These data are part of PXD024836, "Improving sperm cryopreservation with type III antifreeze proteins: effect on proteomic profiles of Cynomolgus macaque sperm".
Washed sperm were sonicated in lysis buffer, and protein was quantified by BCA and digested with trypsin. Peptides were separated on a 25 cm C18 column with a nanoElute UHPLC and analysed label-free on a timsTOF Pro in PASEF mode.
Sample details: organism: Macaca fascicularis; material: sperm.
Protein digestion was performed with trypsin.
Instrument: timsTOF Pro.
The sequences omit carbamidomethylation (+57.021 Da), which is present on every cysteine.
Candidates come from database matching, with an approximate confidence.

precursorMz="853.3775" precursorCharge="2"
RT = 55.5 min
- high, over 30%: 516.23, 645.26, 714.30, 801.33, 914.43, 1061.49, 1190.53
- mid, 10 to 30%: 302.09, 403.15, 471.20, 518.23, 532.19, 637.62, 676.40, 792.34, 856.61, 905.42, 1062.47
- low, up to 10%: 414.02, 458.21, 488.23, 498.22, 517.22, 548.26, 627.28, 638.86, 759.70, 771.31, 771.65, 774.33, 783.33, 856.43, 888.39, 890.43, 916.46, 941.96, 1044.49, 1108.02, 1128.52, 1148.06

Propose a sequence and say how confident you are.
TDGEIEFISSMEGYK 0.99

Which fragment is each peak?
302.09	internal DGE
403.15	b4
498.22	b5-H2O
516.23	b5
627.28	y5
645.26	b6
714.30	y6
774.33	b7-H2O
783.33	y7-H2O
792.34	b7
801.33	y7
905.42	b8
914.43	y8
1061.49	y9
1190.53	y10

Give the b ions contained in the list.
b4, b5, b6, b7 and b8.

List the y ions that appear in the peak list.
y5, y6, y7, y8, y9 and y10.